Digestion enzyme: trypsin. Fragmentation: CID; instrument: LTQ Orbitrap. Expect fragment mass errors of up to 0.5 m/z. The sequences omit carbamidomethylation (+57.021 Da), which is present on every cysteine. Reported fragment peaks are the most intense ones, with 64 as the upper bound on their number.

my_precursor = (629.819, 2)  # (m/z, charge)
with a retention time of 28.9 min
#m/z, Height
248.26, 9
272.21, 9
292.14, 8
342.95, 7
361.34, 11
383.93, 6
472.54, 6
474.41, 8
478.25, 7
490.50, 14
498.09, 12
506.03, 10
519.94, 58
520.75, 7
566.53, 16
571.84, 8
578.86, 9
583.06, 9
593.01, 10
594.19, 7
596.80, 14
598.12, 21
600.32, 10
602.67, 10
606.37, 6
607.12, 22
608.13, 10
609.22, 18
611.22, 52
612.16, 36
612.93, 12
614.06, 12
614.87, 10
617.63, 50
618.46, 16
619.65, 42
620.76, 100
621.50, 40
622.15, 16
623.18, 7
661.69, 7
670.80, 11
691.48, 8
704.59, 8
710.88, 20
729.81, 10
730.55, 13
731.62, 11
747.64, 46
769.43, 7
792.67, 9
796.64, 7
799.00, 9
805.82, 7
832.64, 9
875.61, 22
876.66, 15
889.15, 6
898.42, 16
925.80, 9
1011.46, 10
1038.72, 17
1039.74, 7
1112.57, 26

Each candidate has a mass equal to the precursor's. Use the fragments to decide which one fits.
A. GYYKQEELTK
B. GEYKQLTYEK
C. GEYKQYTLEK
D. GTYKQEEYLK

A (GYYKQEELTK). b and y ions that find a matching peak: 14 for A, 3 for B, 5 for C and 1 for D.

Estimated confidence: 0.99
Peak annotations: 620.76 (parent-H2O++), 519.94 (y8++), 747.64 (y6+), 619.65 (y5+), 1112.57 (b9+), 875.61 (y7+), 1038.72 (y8+), 898.42 (b7+), 876.66 (y7+ 13C), 490.50 (y4+), 730.55 (y6-NH3+), 361.34 (y3+), 1011.46 (b8+), 248.26 (y2+), 1039.74 (y8+ 13C), 769.43 (b6+), 472.54 (y4-H2O+)